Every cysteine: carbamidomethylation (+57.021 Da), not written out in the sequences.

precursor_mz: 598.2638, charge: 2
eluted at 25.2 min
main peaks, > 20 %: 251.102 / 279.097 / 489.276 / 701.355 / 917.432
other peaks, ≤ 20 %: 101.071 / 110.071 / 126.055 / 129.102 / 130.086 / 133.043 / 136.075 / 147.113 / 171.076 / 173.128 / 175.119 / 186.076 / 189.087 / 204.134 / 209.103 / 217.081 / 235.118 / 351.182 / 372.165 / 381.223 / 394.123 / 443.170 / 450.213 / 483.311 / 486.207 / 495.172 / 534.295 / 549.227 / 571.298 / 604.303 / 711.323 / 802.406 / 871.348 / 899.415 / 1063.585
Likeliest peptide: DYDTPDGTGVR
P(correct): 99%
Other candidates: -
Modified residues: none
Chemical formula: C49H74N14O21
Theoretical neutral mass: 1194.5153 Da
Precursor mass error: -1.9 ppm
Backbone bonds with an ion: 6 of 10
Identified fragments: 251.102 a2; 701.355 y7; 917.432 y9; 489.276 y5; 279.097 b2; 136.075 immonium Y; 802.406 y8; 217.081 DT internal; 394.123 b3; 175.119 y1; 351.182 y7^2; 604.303 y6; 899.415 y9-H2O; 495.172 b4; 450.213 y9-H2O^2; 189.087 DT-CO internal

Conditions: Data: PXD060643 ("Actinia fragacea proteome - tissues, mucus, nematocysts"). The analysed material came from Actinia fragacea. The sample: material: nematocysts; extract: SDT buffer protein extract, trypsin digest. Protein cleavage by trypsin. Measurements were performed with Q Exactive HF as the instrument.